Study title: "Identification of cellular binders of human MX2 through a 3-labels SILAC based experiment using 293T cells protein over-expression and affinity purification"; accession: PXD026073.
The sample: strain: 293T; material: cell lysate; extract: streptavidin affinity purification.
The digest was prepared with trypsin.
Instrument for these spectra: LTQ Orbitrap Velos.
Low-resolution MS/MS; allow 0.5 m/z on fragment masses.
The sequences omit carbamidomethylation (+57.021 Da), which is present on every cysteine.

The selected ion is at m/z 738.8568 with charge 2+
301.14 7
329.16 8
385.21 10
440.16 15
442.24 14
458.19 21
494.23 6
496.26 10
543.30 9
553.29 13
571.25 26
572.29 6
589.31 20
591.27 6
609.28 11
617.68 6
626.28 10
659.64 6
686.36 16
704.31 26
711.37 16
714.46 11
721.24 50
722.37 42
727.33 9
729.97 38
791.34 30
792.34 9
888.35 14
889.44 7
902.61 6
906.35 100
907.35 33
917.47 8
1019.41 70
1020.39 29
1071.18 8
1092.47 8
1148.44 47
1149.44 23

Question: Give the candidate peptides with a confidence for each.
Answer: TGGLEIDSDFGGFR[Label:13C(6)]
Certainty: near certain

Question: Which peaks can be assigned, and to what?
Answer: y(3) = 385.21 | y(4) = 442.24 | y(5) = 589.31 | y(6) = 704.31 | y(7) = 791.34 | y(8) = 906.35 | y(9) = 1019.41 | y(10) = 1148.44 | y(12)++ = 659.64 | b(4) = 329.16 | b(5) = 458.19 | b(6) = 571.25 | b(7) = 686.36 | b(9) = 888.35 | b(11) = 1092.47 | b(5)-H2O = 440.16 | b(6)-H2O = 553.29 | a(4) = 301.14 | a(6) = 543.30 | precursor-H2O++ = 729.97 | y(7) isotope = 792.34 | y(8) isotope = 907.35 | y(9) isotope = 1020.39

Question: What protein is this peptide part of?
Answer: Apoptosis-inducing factor 1, mitochondrial (AIFM1, O95831), residues 409 to 422.

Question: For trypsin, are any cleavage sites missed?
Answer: No.

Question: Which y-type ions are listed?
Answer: y3, y4, y5, y6, y7, y8, y9, y10 and y12.